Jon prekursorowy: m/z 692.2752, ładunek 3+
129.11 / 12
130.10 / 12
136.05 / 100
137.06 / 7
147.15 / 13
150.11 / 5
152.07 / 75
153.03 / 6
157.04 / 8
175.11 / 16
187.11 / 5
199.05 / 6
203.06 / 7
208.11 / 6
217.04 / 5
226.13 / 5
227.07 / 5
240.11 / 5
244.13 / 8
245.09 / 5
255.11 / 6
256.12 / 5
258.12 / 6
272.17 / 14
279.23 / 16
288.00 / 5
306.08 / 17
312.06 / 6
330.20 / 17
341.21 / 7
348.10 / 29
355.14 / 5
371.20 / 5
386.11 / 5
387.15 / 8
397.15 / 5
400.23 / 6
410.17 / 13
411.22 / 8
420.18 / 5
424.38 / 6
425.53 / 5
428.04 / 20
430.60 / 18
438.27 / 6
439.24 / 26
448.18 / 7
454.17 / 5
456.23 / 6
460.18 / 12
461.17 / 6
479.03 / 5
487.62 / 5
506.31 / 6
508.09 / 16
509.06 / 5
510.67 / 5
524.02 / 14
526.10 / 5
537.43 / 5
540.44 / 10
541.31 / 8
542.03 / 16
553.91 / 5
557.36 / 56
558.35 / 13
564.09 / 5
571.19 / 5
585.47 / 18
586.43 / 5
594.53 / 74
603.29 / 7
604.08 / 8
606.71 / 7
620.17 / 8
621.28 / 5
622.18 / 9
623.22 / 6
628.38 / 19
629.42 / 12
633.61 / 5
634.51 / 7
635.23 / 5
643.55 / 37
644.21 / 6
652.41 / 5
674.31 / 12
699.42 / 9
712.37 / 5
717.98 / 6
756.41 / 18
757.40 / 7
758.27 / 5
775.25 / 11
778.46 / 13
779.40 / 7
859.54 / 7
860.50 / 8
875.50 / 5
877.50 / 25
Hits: unidentified

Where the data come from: In terms of species, the sample is from Mus musculus. Acquired on Orbitrap Fusion Lumos. Fragment m/z values are accurate only to about 0.5.